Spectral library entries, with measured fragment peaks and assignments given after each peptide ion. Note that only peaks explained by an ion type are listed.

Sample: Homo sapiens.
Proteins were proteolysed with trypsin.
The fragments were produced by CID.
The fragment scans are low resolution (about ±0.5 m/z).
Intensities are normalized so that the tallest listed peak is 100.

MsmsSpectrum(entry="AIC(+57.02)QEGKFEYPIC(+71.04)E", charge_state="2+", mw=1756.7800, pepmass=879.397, mz_array=np.array([322.07, 532.19, 533.25, 602.33, 695.31, 696.47, 707.58, 787.34, 805.82, 934.52, 971.43, 1063.49, 1064.64, 1156.63, 1157.60, 1226.58, 1227.58, 1436.73, 1437.77]), intensity_array=np.array([13, 53, 6, 3, 20, 4, 3, 7, 13, 4, 6, 24, 6, 6, 2, 100, 40, 24, 8]), ion=["y(2)", "y(4)", "y(4)+i", "b(5)", "y(5)", "y(5)+i", "y(11)^2", "b(7)", "b(13)^2", "b(8)", "y(7)", "b(9)", "b(9)+i", "y(9)", "y(9)+i", "b(10)", "b(10)+i", "b(12)", "b(12)+i"])
Confidence: fairly high